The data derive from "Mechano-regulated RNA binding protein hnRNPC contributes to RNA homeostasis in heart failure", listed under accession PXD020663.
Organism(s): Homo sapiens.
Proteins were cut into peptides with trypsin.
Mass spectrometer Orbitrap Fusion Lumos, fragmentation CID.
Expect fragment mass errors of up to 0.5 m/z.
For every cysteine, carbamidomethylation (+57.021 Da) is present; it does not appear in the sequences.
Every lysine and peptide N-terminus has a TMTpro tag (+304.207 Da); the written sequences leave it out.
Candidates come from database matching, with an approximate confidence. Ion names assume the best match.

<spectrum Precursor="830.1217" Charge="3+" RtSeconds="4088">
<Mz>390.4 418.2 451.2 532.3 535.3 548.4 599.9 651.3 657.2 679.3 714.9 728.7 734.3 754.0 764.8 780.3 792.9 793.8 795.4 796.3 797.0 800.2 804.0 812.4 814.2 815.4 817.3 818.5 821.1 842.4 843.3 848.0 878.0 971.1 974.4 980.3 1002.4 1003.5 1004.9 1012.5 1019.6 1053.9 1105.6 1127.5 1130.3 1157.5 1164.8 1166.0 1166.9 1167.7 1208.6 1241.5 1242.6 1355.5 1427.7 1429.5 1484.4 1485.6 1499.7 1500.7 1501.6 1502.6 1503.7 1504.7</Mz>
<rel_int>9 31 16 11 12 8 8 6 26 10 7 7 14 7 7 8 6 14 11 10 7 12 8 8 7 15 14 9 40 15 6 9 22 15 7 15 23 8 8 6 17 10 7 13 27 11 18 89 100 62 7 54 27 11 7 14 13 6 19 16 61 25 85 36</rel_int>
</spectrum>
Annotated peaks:
451.2 y(1)+ +K
1012.5 y(3)+ +EK
535.3 y(4)++ +G
599.9 y(5)++ +E
878.0 y(10)++
971.1 y(11)++ +W
548.4 b(2)+ +GW
734.3 b(3)+ +W
1019.6 b(12)++
Proposed peptide: GWWPCVAEEGEKK
Assignment confidence: 0.90
Modified residues: only the fixed ones
Error: +1.2 ppm
Taxon: Homo sapiens